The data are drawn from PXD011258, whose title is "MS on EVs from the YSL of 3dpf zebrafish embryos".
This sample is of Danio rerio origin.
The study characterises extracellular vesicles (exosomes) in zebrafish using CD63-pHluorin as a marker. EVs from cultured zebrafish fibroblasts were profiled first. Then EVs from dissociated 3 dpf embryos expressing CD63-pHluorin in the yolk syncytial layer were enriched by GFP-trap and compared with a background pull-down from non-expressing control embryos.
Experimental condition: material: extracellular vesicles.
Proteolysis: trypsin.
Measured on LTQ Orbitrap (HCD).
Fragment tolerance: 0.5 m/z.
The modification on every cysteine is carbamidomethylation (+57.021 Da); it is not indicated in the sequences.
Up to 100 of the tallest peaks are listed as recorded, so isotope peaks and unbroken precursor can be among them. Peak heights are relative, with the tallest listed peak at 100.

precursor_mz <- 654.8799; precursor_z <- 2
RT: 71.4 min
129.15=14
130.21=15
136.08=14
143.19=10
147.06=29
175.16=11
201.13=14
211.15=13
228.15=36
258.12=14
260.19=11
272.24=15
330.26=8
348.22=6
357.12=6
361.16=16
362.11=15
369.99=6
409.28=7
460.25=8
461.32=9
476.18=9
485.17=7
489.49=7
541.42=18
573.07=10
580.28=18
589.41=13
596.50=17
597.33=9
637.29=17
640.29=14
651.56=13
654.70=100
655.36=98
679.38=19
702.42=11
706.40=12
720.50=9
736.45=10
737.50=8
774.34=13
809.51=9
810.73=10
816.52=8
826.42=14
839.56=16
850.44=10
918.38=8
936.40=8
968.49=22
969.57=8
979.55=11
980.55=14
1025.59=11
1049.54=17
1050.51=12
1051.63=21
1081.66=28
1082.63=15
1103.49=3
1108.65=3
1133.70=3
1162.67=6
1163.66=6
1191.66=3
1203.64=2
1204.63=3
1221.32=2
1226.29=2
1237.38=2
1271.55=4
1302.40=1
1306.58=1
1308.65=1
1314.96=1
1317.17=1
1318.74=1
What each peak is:
147.06 → y1 +K
260.19 → y2 +I
589.41 → y5 +SEL
702.42 → y6 +I
839.56 → y7 +H
968.49 → y8 +E
1081.66 → y9 +I
541.42 → y9++
228.15 → b2 +VQ
720.50 → b6
936.40 → b8 +SE
1049.54 → b9 +L
1162.67 → b10 +I
129.15 → y1-H2O
1191.66 → y10-H2O
211.15 → b2-NH3
918.38 → b8-H2O
969.57 → y8 isotope
1050.51 → b9 isotope
1082.63 → y9 isotope
Best match: VQIEHISELIK
Posterior probability: 99%
Precursor mass error: +0.3 ppm
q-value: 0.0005
Organism: Danio rerio
Observed mass: 1307.745 Da